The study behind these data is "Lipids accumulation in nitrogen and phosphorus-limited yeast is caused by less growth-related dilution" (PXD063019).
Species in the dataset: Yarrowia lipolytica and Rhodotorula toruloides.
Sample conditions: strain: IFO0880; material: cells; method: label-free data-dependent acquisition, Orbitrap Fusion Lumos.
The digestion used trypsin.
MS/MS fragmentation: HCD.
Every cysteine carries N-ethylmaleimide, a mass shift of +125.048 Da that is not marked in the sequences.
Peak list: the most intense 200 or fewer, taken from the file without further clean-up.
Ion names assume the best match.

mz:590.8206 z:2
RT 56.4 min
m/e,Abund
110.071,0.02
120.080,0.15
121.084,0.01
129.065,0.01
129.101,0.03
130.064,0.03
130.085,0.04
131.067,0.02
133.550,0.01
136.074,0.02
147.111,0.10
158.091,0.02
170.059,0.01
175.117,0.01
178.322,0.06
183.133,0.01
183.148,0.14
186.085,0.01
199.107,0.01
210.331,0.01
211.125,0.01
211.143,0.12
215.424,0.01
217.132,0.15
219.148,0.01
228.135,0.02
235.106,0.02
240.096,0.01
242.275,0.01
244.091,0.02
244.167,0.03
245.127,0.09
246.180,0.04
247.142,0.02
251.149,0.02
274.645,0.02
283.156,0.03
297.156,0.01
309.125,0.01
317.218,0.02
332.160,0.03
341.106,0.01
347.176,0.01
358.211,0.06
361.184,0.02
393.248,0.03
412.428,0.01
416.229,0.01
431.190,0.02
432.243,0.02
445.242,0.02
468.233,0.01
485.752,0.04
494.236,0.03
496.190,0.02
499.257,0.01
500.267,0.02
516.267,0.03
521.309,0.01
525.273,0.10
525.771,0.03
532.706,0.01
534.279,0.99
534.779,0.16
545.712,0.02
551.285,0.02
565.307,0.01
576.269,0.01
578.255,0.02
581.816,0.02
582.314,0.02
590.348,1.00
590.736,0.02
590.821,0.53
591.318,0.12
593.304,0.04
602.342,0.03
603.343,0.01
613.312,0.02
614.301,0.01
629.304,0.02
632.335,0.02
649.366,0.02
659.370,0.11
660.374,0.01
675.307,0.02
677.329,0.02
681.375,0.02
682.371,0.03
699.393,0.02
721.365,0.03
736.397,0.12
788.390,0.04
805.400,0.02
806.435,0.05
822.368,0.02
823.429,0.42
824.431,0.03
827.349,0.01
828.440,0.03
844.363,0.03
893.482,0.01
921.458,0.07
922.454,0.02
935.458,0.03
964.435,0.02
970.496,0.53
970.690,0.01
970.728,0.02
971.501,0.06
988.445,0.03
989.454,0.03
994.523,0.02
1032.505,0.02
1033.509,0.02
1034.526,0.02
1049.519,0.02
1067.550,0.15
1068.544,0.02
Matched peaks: Imm-F = 120.08; Imm-F isotope = 121.08; y1-H2O = 129.10; y1-NH3 = 130.09; y1 = 147.11; a2 = 183.15; b2 = 211.14; internal PF-CO = 217.13; internal FV-CO = 219.15; internal FS = 235.11; internal PF = 245.13; y2 = 246.18; internal FV = 247.14; internal PFS = 332.16; b3 = 358.21; y3 = 393.25; internal SSQQ = 431.19; b4 = 445.24; y8++ = 485.75; y4 = 521.31; y9-H2O++ = 525.27; y9-H2O++ isotope = 525.77; y9++ = 534.28; y9++ isotope = 534.78; precursor-H2O++ = 581.82; precursor-H2O++ isotope = 582.31; precursor++ = 590.82; precursor++ isotope = 591.32; y5-NH3 = 632.34; y5 = 649.37; internal PFSSQQ = 675.31; y6 = 736.40; b7 = 788.39; y7 = 823.43; y7 isotope = 824.43; b8 = 935.46; y8 = 970.50; y8 isotope = 971.50; b9 = 1034.53; y9 = 1067.55; y9 isotope = 1068.54
Peptide call: LPFSSQQFVK
Probability correct: 0.99
Elemental formula: C56H85N13O15 | Monoisotopic mass: 1179.6288 Da | Precursor error: -1.8 ppm | Share of listed intensity explained: 63% | Bonds covered: 9 of 9 | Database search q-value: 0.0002 | Measured neutral mass: 1179.627 Da | Residues whose order the peaks leave open: none
Further peaks fit a co-eluting peptide: LHDQVQQDFGGLDGLK [z=3] - b2 = 251.15; y3 = 317.22; y4 = 432.24; b4 = 494.24; b5 = 593.30; y7 = 659.37; b6 = 721.37; y8 = 806.44; y9 = 921.46; y10 = 1049.52